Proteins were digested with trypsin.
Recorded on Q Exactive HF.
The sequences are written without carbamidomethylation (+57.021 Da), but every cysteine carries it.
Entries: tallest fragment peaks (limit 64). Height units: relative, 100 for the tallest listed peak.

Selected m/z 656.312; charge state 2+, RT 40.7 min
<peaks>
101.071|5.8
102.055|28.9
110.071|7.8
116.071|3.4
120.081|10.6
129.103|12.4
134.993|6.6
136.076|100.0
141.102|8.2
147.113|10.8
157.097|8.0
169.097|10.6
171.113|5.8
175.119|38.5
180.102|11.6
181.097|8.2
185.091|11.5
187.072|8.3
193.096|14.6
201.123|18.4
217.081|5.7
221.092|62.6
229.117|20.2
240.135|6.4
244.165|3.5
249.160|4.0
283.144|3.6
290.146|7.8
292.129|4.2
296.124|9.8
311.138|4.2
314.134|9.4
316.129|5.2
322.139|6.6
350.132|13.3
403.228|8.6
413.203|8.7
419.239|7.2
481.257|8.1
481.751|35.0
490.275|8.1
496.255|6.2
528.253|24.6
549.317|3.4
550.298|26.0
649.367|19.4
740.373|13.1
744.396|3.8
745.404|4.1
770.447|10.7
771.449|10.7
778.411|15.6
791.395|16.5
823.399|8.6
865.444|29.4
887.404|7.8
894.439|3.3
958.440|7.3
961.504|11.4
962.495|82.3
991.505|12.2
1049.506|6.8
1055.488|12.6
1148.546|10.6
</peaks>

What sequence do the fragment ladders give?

Converting the precursor at m/z 656.312 (2+) to neutral mass gives 1310.609 Da.

y ions, from the C-terminus, starting at water plus a proton (19.018):
y1 175.119: +156.101 = R
y2 290.146: +115.027 = tentatively D
y3 403.228: +113.082 = L/I
y4 550.298: +147.070 = F
y5 649.367: +99.069 = V
y6 778.411: +129.044 = E
y7 865.444: +87.033 = S
y8 962.495: +97.051 = P
y10 1148.546: +186.051 = a mass that would fit A + D, or E + G
Last y ion to MH+: 163.07 = Y

b ions: N-terminus first, starting mass one proton (1.007):
b2 221.092: +220.085 = a mass that would fit G + Y
b3 350.132: +129.040 = E

Across the two ladders, b 221.092 to the complement of y 1148.546: 57.01 = G

That gives YGEPSEVFL(115.027 Da)R; these steps do not settle the rest. L is written for L/I.

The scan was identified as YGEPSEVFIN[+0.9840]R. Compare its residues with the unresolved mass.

Gap 115.027 -> N[+0.9840] (115.027)
Peptide mass: 1310.614 Da (calculated).

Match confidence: almost certain
Ions assigned: 175.12 is y1+, 290.15 is y2+, 403.23 is y3+, 550.30 is y4+, 649.37 is y5+, 778.41 is y6+, 865.44 is y7+, 962.50 is y8+, 481.75 is y8++, 1148.55 is y10+, 221.09 is b2+, 350.13 is b3+, 193.10 is a2+, 322.14 is a3+, 157.10 is int(PS-CO), 185.09 is int(PS), 187.07 is int(GE), 201.12 is int(EV-CO), 217.08 is int(SE), 229.12 is int(EV), 296.12 is int(EPS-H2O), 314.13 is int(EPS), 413.20 is int(PSEV), 102.06 is imm. E, 120.08 is imm. F, 136.08 is imm. Y